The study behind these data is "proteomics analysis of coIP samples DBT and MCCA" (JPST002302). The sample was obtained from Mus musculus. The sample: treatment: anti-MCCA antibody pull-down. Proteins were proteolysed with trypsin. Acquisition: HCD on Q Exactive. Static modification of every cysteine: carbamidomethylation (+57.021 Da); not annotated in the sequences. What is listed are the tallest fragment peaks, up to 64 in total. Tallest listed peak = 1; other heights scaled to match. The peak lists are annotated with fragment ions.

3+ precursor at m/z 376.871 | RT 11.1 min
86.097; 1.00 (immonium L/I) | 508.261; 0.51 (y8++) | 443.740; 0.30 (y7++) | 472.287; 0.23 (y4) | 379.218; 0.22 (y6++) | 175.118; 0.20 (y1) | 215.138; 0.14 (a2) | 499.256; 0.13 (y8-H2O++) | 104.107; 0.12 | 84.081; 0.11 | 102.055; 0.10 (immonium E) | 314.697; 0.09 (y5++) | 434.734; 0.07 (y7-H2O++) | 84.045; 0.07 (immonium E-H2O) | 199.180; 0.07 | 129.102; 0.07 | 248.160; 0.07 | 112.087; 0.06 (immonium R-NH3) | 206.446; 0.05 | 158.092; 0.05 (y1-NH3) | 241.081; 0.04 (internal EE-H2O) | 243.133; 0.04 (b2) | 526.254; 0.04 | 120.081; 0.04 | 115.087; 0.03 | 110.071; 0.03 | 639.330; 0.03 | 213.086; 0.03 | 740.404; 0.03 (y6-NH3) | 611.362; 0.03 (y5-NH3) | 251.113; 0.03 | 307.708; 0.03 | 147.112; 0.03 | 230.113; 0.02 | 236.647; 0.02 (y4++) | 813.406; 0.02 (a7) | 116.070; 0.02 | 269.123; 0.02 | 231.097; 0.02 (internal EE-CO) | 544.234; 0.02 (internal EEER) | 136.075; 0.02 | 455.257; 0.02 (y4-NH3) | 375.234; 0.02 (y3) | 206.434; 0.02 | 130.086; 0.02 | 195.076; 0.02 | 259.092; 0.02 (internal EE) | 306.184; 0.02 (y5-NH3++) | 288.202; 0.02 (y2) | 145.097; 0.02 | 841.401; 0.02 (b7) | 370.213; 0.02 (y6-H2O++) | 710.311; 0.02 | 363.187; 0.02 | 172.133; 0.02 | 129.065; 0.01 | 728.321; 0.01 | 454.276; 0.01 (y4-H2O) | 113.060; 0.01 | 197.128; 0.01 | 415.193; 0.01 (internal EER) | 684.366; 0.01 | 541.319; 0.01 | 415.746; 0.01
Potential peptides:
1. LEEERPSLR 0.99
Chemical formula: C47H81N15O17; Calculated monoisotopic mass: 1127.5935 Da; Explained intensity: 77%; From protein: Ribonuclease inhibitor (Rnh1, Q91VI7); Protein positions: 445-453; Precursor neutral mass: 1127.591 Da; Order taken from the database: none